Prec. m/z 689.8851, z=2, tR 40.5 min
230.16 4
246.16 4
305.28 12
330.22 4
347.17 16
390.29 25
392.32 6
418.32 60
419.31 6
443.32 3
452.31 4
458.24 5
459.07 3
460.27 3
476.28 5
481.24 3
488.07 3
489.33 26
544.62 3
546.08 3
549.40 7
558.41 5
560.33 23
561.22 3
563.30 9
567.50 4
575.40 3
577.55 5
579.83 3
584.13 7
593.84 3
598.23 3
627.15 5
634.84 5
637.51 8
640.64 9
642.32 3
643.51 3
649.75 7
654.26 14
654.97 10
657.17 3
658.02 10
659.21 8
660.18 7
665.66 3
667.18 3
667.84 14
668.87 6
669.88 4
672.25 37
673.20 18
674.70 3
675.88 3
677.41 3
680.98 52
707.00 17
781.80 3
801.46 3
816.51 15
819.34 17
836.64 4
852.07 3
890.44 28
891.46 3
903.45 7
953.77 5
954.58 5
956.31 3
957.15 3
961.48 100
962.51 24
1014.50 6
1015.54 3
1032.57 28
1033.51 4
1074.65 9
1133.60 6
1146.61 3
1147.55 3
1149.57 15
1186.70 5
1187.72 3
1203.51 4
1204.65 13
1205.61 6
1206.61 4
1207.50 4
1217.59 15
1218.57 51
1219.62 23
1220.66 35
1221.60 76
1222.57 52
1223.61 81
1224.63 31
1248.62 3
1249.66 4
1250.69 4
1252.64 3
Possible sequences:
- (+304.21)-IAAQQSETAR: very strong, 99%
Mods: a TMTpro tag on the N-terminus; Monoisotopic mass: 1377.7537 Da; Cleavages seen: 8 of 9; Protein match: Centrosome-associated protein 350 (CEP350, Q5VT06); Location: 1434-1443; Organism: Homo sapiens; Order taken from the database: none
Labelled peaks: y2 (246.16), y3 (347.17), y4 (476.28), y5 (563.30), y7 (819.34), y8 (890.44), y9 (961.48), y9^2 (481.24), b1 (418.32), b2 (489.33), b3 (560.33), b5 (816.51), b6 (903.45), b7 (1032.57), b8 (1133.60), b9 (1204.65), y3-17 (330.22), y4-18 (458.24), y7-18 (801.46), b7-18 (1014.50), b9-18 (1186.70), a1 (390.29), prec-18^2 (680.98), b1+i (419.31), b3+i (561.22), y8+i (891.46), y9+i (962.51), b7+i (1033.51), b9+i (1205.61)

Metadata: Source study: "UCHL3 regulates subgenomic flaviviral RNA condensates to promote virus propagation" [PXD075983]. Taxon: Homo sapiens. The sample: strain: HEK293; material: streptavidin pulldown of cell lysate; extract: biotinylated proteins (BASU proximity labelling, streptavidin enrichment); mixed conditions: ZIKV sfRNA-BoxB or control RNA motif, Zika virus or mock infection. Protease used: trypsin. The instrument in this experiment was Q Exactive HF; ions were fragmented by CID. The fragment scans are low resolution (about ±0.5 m/z).